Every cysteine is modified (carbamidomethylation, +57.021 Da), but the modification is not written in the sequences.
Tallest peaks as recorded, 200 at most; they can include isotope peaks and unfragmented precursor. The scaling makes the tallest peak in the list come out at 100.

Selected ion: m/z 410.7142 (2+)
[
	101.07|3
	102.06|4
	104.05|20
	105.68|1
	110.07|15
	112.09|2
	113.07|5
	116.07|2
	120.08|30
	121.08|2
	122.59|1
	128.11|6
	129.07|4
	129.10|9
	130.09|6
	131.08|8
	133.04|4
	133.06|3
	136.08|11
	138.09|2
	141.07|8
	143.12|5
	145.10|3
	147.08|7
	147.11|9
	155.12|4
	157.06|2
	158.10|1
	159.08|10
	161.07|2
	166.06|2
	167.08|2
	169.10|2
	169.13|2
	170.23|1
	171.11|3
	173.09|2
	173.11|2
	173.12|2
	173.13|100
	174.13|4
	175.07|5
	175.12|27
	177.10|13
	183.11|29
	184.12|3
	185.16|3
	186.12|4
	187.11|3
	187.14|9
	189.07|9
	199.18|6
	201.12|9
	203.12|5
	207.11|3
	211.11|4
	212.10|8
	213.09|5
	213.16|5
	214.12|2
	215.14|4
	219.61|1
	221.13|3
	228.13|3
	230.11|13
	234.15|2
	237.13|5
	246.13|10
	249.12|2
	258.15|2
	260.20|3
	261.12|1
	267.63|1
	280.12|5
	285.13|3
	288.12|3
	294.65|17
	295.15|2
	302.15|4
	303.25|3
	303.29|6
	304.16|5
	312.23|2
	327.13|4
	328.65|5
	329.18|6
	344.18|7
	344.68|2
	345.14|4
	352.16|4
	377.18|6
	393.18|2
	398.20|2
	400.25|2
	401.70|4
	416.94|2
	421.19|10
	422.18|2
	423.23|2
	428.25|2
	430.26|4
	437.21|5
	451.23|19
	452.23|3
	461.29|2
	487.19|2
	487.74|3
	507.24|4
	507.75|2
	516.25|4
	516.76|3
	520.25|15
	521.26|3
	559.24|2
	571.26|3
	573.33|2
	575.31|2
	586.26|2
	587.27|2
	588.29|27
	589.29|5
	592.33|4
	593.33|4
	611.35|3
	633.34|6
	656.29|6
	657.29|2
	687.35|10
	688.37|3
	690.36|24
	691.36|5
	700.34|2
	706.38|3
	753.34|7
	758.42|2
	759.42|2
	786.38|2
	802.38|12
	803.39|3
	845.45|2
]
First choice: unknown

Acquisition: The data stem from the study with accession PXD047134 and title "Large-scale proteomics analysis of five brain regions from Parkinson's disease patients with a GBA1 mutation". The origin of the sample is Homo sapiens. Recorded for this sample: material: brain tissue; clinical group: control. The proteins underwent trypsin digestion. Measured on Q Exactive HF (HCD).